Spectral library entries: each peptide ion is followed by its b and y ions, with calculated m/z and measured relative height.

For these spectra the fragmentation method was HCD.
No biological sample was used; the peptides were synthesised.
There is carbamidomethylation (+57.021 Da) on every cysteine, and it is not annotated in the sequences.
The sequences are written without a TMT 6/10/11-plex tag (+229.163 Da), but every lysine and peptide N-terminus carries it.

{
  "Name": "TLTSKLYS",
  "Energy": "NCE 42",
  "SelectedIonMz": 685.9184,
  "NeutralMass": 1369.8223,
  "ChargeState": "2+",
  "ms2": [[269.113,3,"y2+"],[331.218,100,"b1+"],[444.302,57,"b2+"],[495.323,72,"b5++"],[545.350,53,"b3+"],[551.865,39,"b6++"],[632.382,30,"b4+"],[633.397,22,"b7++"],[739.455,19,"y4+"],[826.487,28,"y5+"],[927.535,27,"y6+"],[1040.619,17,"y7+"]]
}

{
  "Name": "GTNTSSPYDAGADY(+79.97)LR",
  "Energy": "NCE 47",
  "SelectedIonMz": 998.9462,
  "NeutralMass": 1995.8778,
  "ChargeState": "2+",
  "ms2": [[175.119,100,"y1+"],[287.192,40,"b1+"],[288.203,18,"y2+"],[388.239,26,"b2+"],[502.282,47,"b3+"],[531.233,51,"y3+"],[603.330,31,"b4+"],[646.260,4,"y4+"],[690.362,25,"b5+"],[717.297,5,"y5+"],[774.318,9,"y6+"],[777.394,23,"b6+"],[845.355,35,"y7+"],[960.382,2,"y8+"],[1037.510,2,"b8+"],[1152.537,6,"b9+"],[1223.574,2,"b10+"]]
}

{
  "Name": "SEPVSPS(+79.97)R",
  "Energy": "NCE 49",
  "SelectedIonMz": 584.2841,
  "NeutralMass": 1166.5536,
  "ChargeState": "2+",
  "ms2": [[175.119,63,"y1+"],[317.202,41,"b1+"],[446.245,100,"b2+"],[543.298,39,"b3+"],[642.366,32,"b4+"],[729.398,16,"b5+"]]
}

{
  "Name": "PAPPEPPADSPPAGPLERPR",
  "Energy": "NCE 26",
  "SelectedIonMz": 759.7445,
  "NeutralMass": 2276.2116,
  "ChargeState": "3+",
  "ms2": [[214.640,3,"y3++"],[272.172,3,"y2+"],[398.260,16,"b2+"],[412.741,2,"y7++"],[428.273,2,"y3+"],[496.785,2,"y9++"],[545.312,15,"y10++"],[588.828,100,"y11++"],[721.408,48,"b5+"],[730.386,2,"y14++"],[767.452,2,"y6+"],[778.913,85,"y15++"],[824.474,1,"y7+"],[891.960,2,"y17++"],[940.487,27,"y18++"],[976.005,3,"y19++"],[992.564,4,"y9+"],[1003.531,4,"b18++"],[1089.616,2,"y10+"],[1101.578,34,"b9+"],[1176.648,3,"y11+"],[1188.610,8,"b10+"],[1291.675,1,"y12+"]]
}

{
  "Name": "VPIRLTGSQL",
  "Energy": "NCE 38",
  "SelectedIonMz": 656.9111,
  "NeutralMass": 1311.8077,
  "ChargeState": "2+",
  "ms2": [[132.102,3,"y1+"],[260.160,4,"y2+"],[329.239,91,"b1+"],[347.193,1,"y3+"],[404.784,2,"b5++"],[455.308,2,"b6++"],[483.819,3,"b7++"],[505.262,1,"y5+"],[527.335,6,"b8++"],[539.375,8,"b3+"],[591.364,19,"b9++"],[618.346,1,"y6+"],[695.477,1,"b4+"],[774.447,2,"y7+"],[887.531,2,"y8+"],[984.584,100,"y9+"],[1053.662,2,"b8+"]]
}

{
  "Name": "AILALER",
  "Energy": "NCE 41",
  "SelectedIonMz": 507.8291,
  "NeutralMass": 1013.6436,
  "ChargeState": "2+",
  "ms2": [[175.119,96,"y1+"],[301.207,43,"b1+"],[304.162,6,"y2+"],[414.291,54,"b2+"],[417.246,4,"y3+"],[488.283,9,"y4+"],[527.375,72,"b3+"],[598.413,100,"b4+"],[601.367,14,"y5+"],[711.497,19,"b5+"],[714.451,14,"y6+"],[840.539,12,"b6+"]]
}

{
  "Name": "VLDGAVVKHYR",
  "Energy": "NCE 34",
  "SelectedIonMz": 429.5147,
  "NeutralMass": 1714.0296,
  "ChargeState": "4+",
  "ms2": [[175.119,19,"y1+"],[238.124,7,"y3++"],[278.171,3,"y4+++"],[311.194,7,"y5+++"],[329.239,37,"b1+"],[338.182,9,"y2+"],[344.217,9,"y6+++"],[367.896,4,"y7+++"],[386.903,3,"y8+++"],[416.753,52,"y4++"],[442.323,26,"b2+"],[466.287,100,"y5++"],[475.241,15,"y3+"],[514.313,1,"b10+++"],[515.822,79,"y6++"],[551.340,13,"y7++"],[557.350,27,"b3+"],[579.851,26,"y8++"],[614.371,46,"b4+"],[620.905,1,"b8++"],[637.364,14,"y9++"],[685.408,34,"b5+"],[693.906,1,"y10++"],[784.477,6,"b6+"]]
}

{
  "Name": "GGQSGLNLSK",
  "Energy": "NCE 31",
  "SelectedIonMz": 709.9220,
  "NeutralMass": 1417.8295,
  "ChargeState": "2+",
  "ms2": [[287.192,20,"b1+"],[344.213,14,"b2+"],[376.276,100,"y1+"],[463.308,90,"y2+"],[472.272,74,"b3+"],[559.304,45,"b4+"],[576.392,61,"y3+"],[616.325,38,"b5+"],[690.435,83,"y4+"],[729.409,66,"b6+"],[803.519,16,"y5+"],[843.452,92,"b7+"],[860.540,69,"y6+"],[947.572,95,"y7+"],[956.536,94,"b8+"],[1043.568,59,"b9+"],[1132.652,23,"y9+"]]
}

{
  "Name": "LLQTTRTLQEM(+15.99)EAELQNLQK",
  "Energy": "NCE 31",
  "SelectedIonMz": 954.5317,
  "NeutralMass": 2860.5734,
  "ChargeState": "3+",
  "ms2": [[343.254,49,"b1+"],[376.276,91,"y1+"],[430.264,7,"y5++"],[456.338,30,"b2+"],[471.800,10,"b6++"],[486.806,7,"y6++"],[504.334,100,"y2+"],[522.324,4,"b7++"],[551.327,3,"y7++"],[578.866,9,"b8++"],[584.397,19,"b3+"],[617.418,49,"y3+"],[642.896,17,"b9++"],[685.445,7,"b4+"],[707.417,48,"b10++"],[731.461,99,"y4+"],[780.935,14,"b11++"],[845.456,38,"b12++"],[853.435,3,"y12++"],[859.520,71,"y5+"],[945.496,83,"b14++"],[972.604,68,"y6+"],[1002.038,49,"b15++"],[1066.067,51,"b16++"],[1089.075,3,"y16++"],[1101.646,33,"y7+"],[1123.088,35,"b17++"],[1156.725,10,"b8+"],[1172.684,42,"y8+"],[1179.630,28,"b18++"],[1203.628,22,"y18++"],[1243.660,20,"b19++"],[1260.171,28,"y19++"],[1301.726,9,"y9+"],[1413.826,7,"b10+"]]
}

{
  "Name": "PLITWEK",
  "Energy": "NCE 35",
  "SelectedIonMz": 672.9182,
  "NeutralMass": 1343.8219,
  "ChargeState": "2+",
  "ms2": [[327.223,5,"b1+"],[376.276,76,"y1+"],[440.307,100,"b2+"],[505.318,34,"y2+"],[553.391,69,"b3+"],[654.439,35,"b4+"],[691.398,37,"y3+"],[792.445,58,"y4+"],[840.518,6,"b5+"],[905.529,22,"y5+"],[969.561,11,"b6+"],[1018.613,8,"y6+"]]
}

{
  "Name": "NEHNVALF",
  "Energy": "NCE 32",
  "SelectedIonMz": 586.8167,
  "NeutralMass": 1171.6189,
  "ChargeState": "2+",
  "ms2": [[166.086,2,"y1+"],[279.170,3,"y2+"],[362.682,100,"b4++"],[412.217,69,"b5++"],[447.735,61,"b6++"],[473.256,4,"b2+"],[504.277,4,"b7++"],[610.315,10,"b3+"],[724.358,6,"b4+"],[823.426,4,"b5+"],[894.463,4,"b6+"]]
}

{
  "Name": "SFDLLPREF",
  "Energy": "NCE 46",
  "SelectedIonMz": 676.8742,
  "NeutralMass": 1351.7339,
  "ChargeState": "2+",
  "ms2": [[166.086,4,"y1+"],[317.202,8,"b1+"],[451.230,1,"y3+"],[464.271,6,"b2+"],[548.283,15,"y4+"],[579.298,100,"b3+"],[661.367,4,"y5+"],[692.382,29,"b4+"],[774.451,23,"y6+"],[805.466,8,"b5+"],[889.478,3,"y7+"],[1036.546,1,"y8+"]]
}

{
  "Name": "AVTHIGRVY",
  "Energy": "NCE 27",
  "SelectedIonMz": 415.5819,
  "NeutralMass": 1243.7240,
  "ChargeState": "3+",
  "ms2": [[182.081,6,"y1+"],[281.150,2,"y2+"],[301.207,6,"b1+"],[304.182,1,"y5++"],[319.695,37,"b4++"],[372.711,17,"y6++"],[376.237,4,"b5++"],[400.276,22,"b2+"],[423.235,4,"y7++"],[437.251,2,"y3+"],[482.798,2,"b7++"],[494.272,88,"y4+"],[501.323,78,"b3+"],[532.332,1,"b8++"],[607.356,100,"y5+"],[638.382,24,"b4+"],[744.415,10,"y6+"],[845.463,2,"y7+"]]
}